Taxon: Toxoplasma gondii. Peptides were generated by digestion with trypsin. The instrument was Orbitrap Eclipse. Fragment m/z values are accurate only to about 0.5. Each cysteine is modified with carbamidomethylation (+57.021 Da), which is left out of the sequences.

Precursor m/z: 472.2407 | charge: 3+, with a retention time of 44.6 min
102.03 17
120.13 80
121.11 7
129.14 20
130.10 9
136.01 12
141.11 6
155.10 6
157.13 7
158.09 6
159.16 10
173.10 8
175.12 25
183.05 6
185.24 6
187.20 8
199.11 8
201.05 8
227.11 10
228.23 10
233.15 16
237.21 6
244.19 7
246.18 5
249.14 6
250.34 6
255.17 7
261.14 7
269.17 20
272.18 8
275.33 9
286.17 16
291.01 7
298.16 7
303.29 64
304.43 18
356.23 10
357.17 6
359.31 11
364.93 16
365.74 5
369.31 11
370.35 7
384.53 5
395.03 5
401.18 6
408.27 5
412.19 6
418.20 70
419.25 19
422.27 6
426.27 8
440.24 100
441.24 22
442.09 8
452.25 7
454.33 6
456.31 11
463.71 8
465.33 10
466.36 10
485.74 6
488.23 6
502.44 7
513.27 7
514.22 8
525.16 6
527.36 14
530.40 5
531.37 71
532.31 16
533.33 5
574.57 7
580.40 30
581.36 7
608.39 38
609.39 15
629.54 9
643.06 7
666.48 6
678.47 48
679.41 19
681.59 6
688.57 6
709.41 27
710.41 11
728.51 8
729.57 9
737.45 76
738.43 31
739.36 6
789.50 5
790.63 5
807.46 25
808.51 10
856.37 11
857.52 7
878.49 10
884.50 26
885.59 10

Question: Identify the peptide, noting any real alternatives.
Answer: {"REPGPAEFLDGAR": 0.99}

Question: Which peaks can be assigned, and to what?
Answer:
440.24  b4
120.13  imm(F)
737.45  b7
531.37  y5
418.20  y4
303.29  y3
678.47  y6
608.39  b6
738.43  b7 isotope
884.50  b8
807.46  y7
175.12  y1
441.24  b4 isotope
269.17  b2-NH3 or b5^2
129.14  a1
419.25  y4 isotope
679.41  y6 isotope
286.17  b2
532.31  y5 isotope
609.39  b6 isotope
369.31  b7^2
878.49  y8
808.51  y7 isotope
228.23  y2-H2O
466.36  parent-H2O^3
885.59  b8 isotope
157.13  y1-H2O
422.27  b4-H2O
246.18  y2

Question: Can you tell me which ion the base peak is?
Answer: That's b4 at m/z 440.24, in other words the first 4 residues (REPG), charge 1+.

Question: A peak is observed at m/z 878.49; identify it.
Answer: The peak at m/z 878.49 belongs to y8, i.e. the last 8 residues (AEFLDGAR), charge 1+.

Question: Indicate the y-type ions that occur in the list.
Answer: y1, y2, y3, y4, y5, y6, y7 and y8.